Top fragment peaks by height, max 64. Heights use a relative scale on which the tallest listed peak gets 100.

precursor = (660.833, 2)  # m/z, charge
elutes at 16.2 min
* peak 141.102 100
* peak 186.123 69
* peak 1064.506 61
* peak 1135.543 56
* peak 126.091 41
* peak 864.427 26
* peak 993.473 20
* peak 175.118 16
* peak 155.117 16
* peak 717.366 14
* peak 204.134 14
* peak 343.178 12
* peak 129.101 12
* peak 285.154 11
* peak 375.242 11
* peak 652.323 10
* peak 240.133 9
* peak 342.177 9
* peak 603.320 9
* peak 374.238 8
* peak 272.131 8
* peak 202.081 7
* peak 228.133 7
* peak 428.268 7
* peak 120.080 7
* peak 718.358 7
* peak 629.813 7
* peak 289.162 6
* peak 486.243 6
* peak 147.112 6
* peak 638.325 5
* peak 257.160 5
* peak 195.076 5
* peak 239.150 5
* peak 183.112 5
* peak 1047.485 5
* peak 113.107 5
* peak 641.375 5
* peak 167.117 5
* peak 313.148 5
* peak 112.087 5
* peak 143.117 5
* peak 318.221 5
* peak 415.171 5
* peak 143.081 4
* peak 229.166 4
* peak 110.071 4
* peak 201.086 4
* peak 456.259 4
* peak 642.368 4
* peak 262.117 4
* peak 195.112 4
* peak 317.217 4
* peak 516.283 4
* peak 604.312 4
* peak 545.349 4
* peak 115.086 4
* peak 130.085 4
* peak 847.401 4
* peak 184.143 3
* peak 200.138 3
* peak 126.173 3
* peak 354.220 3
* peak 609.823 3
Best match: K[Carbamidomethyl]AAEFNSNLNR, probability 0.55; else [Carbamidomethyl]-KAAEFNSNLNR, probability 0.30
Positional isomers that this scan does not fully resolve.
Protein match: PHD finger protein 10 (PHF10, Q8WUB8)
Taxon: Homo sapiens
Precursor neutral mass: 1319.651 Da
Peak identities, assuming the first: 175.12 -> y1, 289.16 -> y2, 516.28 -> y4, 603.32 -> y5, 717.37 -> y6, 864.43 -> y7, 993.47 -> y8, 1064.51 -> y9, 1135.54 -> y10, 257.16 -> b2, 604.31 -> b5, 718.36 -> b6, 272.13 -> y2-NH3, 847.40 -> y7-NH3, 1047.49 -> y9-NH3, 239.15 -> b2-H2O, 240.13 -> b2-NH3, 229.17 -> a2, 652.32 -> p-NH3 2+, 342.18 -> NLN internal, 112.09 -> imm R-NH3, 120.08 -> imm F

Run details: The sample under study is from Homo sapiens. Recorded for this sample: strain: Expi293F; material: purified recombinant PBAF complex bound to acetylated nucleosome; treatment: DSS cross-linking with ADP-BeF3. Digestion protease: trypsin. Spectra were recorded on Q Exactive using HCD fragmentation.